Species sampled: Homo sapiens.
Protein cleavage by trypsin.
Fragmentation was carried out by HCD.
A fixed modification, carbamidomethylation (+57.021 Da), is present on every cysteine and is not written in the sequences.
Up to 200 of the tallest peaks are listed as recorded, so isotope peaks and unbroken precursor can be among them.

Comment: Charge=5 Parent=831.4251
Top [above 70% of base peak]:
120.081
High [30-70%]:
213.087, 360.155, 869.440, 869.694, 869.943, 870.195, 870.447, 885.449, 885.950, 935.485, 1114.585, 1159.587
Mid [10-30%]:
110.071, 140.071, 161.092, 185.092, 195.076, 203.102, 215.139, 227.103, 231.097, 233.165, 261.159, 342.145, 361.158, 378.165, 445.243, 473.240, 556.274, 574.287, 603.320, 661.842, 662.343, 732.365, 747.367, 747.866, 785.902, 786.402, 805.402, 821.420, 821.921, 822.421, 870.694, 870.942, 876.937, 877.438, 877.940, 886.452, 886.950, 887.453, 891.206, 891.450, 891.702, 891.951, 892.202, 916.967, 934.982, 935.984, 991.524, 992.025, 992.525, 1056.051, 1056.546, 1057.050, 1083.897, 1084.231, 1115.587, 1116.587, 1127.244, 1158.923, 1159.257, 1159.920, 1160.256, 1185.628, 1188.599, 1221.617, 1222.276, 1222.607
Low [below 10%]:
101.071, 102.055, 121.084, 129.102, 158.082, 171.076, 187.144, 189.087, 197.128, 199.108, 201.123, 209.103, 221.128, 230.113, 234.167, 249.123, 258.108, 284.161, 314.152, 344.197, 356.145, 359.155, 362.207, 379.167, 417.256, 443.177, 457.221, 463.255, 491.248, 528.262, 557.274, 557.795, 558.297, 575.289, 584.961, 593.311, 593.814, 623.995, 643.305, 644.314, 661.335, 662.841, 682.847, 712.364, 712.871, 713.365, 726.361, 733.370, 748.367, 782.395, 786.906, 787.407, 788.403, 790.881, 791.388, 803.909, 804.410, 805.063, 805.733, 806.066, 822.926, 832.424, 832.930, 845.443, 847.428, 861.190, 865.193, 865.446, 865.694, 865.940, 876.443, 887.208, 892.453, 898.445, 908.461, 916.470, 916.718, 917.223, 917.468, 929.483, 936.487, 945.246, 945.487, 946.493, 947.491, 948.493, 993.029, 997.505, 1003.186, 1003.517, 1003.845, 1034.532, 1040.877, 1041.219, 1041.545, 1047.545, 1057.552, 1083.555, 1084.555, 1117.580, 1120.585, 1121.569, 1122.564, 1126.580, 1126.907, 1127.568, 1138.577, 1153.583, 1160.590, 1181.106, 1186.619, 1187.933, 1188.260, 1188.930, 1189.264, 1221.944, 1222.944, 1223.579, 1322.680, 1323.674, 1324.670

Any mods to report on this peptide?
No, none to report.

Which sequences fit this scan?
{"ETFLTSPEELYRVFTTQELVQAFTHAPATLEADRGGK": 0.99}

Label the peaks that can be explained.
101.071 immonium Q, 102.055 a1, 110.071 immonium H, 120.081 immonium F, 121.084 immonium F M+1, 129.102 y1-H2O, 161.092 internal TS-CO, 171.076 internal TS-H2O, 185.092 internal SP, 187.144 internal LT-CO, 189.087 internal TS, 197.128 internal LT-H2O, 199.108 internal PE-CO, 203.102 a2, 209.103 internal HA, 213.087 b2-H2O, 215.139 internal LT, 221.128 internal TF-CO, 227.103 internal PE, 230.113 internal TQ, 231.097 b2, 233.165 internal FL-CO, 234.167 internal FL-CO M+1, 249.123 internal TF, 258.108 internal QE, 261.159 internal FL, 344.197 internal TFL-H2O, 356.145 internal PEE, 359.155 internal TQE, 360.155 b3-H2O, 361.158 b3-H2O M+1, 362.207 internal TFL, 378.165 b3, 379.167 b3 M+1, 417.256 y4, 443.177 internal SPEE, 457.221 internal AFTH, 463.255 a4, 473.240 b4-H2O, 491.248 b4, 557.795 y11²⁺, 558.297 y11²⁺ M+1, 574.287 b5-H2O, 575.289 b5-H2O M+1, 593.311 y12²⁺, 593.814 y12²⁺ M+1, 603.320 y6, 661.842 y13²⁺, 662.343 y13²⁺ M+1, 662.841 y13²⁺ M+2, 712.364 y14²⁺, 712.871 y14²⁺ M+1, 732.365 y7, 733.370 y7 M+1, 785.902 y15²⁺, 786.402 y15²⁺ M+1, 786.906 y15²⁺ M+2, 787.407 y15²⁺ M+3, 821.420 y16²⁺, 821.921 y16²⁺ M+1, 822.421 y16²⁺ M+2, 822.926 y16²⁺ M+3, 845.443 y8, 876.443 y17-H2O²⁺, 876.937 y17-NH3²⁺, 877.438 y17-NH3²⁺ M+1, 877.940 y17-NH3²⁺ M+2, 885.449 y17²⁺, 885.950 y17²⁺ M+1, 886.452 y17²⁺ M+2, 886.950 y17²⁺ M+3, 898.445 b15-H2O²⁺, 934.982 y18²⁺, 935.485 y18²⁺ M+1, 935.984 y18²⁺ M+2, 936.487 y18²⁺ M+3, 946.493 y9, 947.491 y9 M+1, 948.493 y9 M+2, 991.524 y19²⁺, 992.025 y19²⁺ M+1, 992.525 y19²⁺ M+2, 993.029 y19²⁺ M+3, 1056.051 y20²⁺, 1056.546 y20²⁺ M+1, 1057.050 y20²⁺ M+2, 1057.552 y20²⁺ M+3, 1083.555 y29³⁺, 1083.897 y29³⁺ M+1, 1084.231 y29³⁺ M+2, 1114.585 y11, 1115.587 y11 M+1, 1116.587 y11 M+2, 1126.580 y30³⁺, 1126.907 y30³⁺ M+1, 1127.244 y30³⁺ M+2, 1158.923 y31³⁺, 1159.257 y31³⁺ M+1, 1159.587 y31³⁺ M+2, 1159.920 y31³⁺ M+3, 1185.628 y12, 1187.933 y32³⁺, 1188.260 y32³⁺ M+1, 1188.599 y32³⁺ M+2, 1188.930 y32³⁺ M+3, 1221.617 y33³⁺, 1221.944 y33³⁺ M+1, 1222.276 y33³⁺ M+2, 1222.607 y33³⁺ M+3, 1322.680 y13, 1323.674 y13 M+1, 1324.670 y13 M+2

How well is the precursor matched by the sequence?
With a calculated m/z of 831.4234, the error comes to +2.1 ppm.

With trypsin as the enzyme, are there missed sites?
2 (after R12 and R34).

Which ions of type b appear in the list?
b2, b3 and b4.

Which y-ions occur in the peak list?
y4, y6, y7, y8, y9, y11, y12, y13, y14, y15, y16, y17, y18, y19, y20, y29, y30, y31, y32 and y33.